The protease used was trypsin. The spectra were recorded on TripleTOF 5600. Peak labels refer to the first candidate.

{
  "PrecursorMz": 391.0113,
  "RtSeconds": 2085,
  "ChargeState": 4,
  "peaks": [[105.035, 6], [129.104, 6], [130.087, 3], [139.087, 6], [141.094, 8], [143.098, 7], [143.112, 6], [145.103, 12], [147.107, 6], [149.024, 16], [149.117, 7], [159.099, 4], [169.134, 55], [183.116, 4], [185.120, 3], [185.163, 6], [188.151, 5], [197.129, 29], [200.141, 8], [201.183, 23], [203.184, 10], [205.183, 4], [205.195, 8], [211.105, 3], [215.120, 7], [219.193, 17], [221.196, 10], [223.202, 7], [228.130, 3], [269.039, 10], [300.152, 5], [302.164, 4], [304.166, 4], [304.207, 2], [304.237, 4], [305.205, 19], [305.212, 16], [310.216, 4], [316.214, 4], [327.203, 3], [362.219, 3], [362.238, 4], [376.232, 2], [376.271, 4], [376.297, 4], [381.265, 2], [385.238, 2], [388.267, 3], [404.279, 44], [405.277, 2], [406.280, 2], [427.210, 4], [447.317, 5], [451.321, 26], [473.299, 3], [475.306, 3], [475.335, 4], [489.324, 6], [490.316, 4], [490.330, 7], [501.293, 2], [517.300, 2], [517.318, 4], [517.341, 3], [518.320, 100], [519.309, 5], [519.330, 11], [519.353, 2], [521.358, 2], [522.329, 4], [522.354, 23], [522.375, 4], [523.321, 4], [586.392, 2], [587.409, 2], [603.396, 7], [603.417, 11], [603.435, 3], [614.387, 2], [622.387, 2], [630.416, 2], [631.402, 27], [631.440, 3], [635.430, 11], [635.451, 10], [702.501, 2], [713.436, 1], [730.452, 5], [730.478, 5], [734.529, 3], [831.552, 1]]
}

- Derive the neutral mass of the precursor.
  With 1.00728 as the proton mass, (m/z − 1.00728) × 4 = 1560.016 Da.

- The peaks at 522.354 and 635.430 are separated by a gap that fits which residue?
  Observed difference: 113.076. Matching residue: leucine or isoleucine (L/I). Residue mass: 113.084.

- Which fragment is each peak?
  {"451.321": "y1", "522.354": "y2", "635.430": "y3", "831.552": "y5", "404.279": "b1", "518.320": "b2", "631.402": "b3", "730.478": "b4", "501.293": "b2-NH3", "614.387": "b3-NH3", "713.436": "b4-NH3", "490.330": "a2", "603.417": "a3", "327.203": "int. NIV", "305.212": "cleaved tag"}

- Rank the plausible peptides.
  [iTRAQ8plex]-VNIVPVIAK[iTRAQ8plex] - firm, 99%

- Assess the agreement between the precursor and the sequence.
  Compared with the calculated m/z (391.0129), the error amounts to -4.0 ppm.